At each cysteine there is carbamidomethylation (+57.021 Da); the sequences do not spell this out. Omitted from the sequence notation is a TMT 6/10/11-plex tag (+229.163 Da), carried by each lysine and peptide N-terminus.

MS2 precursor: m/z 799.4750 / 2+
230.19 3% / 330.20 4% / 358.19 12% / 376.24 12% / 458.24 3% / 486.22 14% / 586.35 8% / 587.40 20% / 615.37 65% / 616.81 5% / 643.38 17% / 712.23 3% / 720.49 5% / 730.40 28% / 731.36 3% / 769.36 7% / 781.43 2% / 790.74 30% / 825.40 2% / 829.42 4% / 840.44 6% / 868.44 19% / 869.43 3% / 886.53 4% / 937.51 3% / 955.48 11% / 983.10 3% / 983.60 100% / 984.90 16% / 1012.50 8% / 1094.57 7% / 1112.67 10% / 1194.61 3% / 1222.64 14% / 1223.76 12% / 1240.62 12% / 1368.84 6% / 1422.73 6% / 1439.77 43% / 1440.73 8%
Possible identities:
#1 QQEPGVSGPLK - very strong, 99%
Mass error: +7.1 ppm | Bond coverage: 9 of 10 | Source protein: Glucose-1-phosphatase (agp, P19926) | Species: Escherichia coli | Neutral mass: 1596.935 Da | Peptide ends: one end was not made by the enzyme | Residues whose order the peaks leave open: P9-L10
Fragment annotation:
230.19 3% <none> / 330.20 4% <a(1)> / 358.19 12% <b(1)> / 376.24 12% <y(1)> / 458.24 3% <a(2)> / 486.22 14% <b(2)> / 586.35 8% <y(3)> / 587.40 20% <a(3)> / 615.37 65% <b(3)> / 616.81 5% <none> / 643.38 17% <y(4)> / 712.23 3% <b(4)> / 720.49 5% <none> / 730.40 28% <y(5)> / 731.36 3% <y(5) iso1> / 769.36 7% <b(5)> / 781.43 2% <none> / 790.74 30% <prec-H2O(2+)> / 825.40 2% <none> / 829.42 4% <y(6)> / 840.44 6% <a(6)> / 868.44 19% <b(6)> / 869.43 3% <none> / 886.53 4% <y(7)> / 937.51 3% <b(7)-H2O> / 955.48 11% <b(7)> / 983.10 3% <none> / 983.60 100% <y(8)> / 984.90 16% <none> / 1012.50 8% <b(8)> / 1094.57 7% <y(9)-H2O> / 1112.67 10% <y(9)> / 1194.61 3% <a(10)> / 1222.64 14% <b(10)> / 1223.76 12% <b(10) iso1> / 1240.62 12% <y(10)> / 1368.84 6% <none> / 1422.73 6% <none> / 1439.77 43% <none> / 1440.73 8% <none>

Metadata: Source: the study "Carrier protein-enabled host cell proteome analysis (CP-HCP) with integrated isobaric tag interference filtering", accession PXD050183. organism=Escherichia coli. Protein cleavage by trypsin. Tandem mass spectra were obtained on Orbitrap Fusion by means of CID fragmentation. Expect fragment mass errors of up to 0.5 m/z.